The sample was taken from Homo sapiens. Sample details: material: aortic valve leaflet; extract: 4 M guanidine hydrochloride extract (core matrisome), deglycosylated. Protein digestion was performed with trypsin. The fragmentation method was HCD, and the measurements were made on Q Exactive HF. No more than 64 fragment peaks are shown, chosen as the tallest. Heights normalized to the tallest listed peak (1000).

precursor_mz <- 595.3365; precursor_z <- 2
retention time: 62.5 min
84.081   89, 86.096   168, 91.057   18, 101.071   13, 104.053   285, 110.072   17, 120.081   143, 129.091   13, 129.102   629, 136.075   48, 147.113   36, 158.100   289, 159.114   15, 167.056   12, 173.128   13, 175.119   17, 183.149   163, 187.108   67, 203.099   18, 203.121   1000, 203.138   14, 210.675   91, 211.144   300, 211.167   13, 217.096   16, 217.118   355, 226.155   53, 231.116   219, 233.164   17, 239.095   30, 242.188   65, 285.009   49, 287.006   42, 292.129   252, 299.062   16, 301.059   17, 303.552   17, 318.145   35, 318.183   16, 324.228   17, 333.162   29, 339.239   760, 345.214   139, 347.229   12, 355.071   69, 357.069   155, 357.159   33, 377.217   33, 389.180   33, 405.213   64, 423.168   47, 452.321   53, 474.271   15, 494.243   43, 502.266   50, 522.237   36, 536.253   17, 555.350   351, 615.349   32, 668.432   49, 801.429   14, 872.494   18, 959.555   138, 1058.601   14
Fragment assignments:
217.12 → y2 +PT
345.21 → y3 +K
555.35 → y5 +PL
668.43 → y6 +I
959.56 → y9 +SGF
231.12 → b2 +MV
318.15 → b3 +S
522.24 → b5 +GF
357.16 → b4-H2O
203.12 → a2
494.24 → a5
159.11 → internal VS-CO
183.15 → internal IP-CO
187.11 → internal VS
211.14 → internal IP
226.16 → internal KP
242.19 → internal LK
292.13 → internal SGF
318.18 → internal GFI
324.23 → internal IPL
339.24 → internal PLK
405.21 → internal SGFI
452.32 → internal IPLK
84.08 → imm(K-NH3)
86.10 → imm(L/I)
104.05 → imm(M)
120.08 → imm(F)
Peptide call: MVSGFIPLKPT
Estimated confidence: confident
PTMs: none | Molecular formula: C56H92N12O14S | Mass error: +0.7 ppm | Bond coverage: 6 of 10 | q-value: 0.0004 | Order not fixed by the main ion series: M1-V2, G4-F5, P7-L8, P10-T11